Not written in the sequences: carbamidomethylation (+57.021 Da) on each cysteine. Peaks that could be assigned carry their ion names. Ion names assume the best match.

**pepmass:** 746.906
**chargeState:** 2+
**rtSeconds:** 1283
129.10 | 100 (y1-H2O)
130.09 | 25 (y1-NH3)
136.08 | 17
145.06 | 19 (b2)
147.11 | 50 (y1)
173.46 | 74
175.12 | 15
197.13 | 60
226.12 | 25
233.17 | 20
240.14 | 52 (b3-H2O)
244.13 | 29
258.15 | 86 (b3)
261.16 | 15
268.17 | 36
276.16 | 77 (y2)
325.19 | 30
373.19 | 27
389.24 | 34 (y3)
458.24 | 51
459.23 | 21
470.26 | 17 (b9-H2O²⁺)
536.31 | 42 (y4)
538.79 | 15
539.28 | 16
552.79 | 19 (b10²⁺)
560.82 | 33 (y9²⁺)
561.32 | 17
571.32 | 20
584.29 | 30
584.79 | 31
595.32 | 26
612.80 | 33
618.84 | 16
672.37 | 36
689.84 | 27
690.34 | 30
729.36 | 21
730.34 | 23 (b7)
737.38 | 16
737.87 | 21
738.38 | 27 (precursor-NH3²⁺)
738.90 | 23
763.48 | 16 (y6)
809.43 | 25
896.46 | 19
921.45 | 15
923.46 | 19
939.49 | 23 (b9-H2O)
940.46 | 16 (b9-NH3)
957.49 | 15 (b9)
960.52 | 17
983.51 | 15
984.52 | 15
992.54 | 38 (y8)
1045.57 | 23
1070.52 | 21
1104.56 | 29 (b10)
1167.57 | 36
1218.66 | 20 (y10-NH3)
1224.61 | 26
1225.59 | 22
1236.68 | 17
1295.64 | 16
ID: GSLDKNDKVFIEK (confidence 0.99)
Modified residues: none; Formula: C66H109N17O22; Cleavages seen: 9 of 12; Precursor neutral mass: 1491.797 Da; Residues the ladder does not order: G1-S2, N6-D7, K8-V9

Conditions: The sample derives from Fusobacterium nucleatum subsp. nucleatum ATCC 23726. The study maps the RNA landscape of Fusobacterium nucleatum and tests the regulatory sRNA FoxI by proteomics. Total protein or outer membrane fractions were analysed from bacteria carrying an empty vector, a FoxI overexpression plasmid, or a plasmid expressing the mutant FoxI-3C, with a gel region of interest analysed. The digestion used trypsin. Acquired on Orbitrap Fusion with HCD.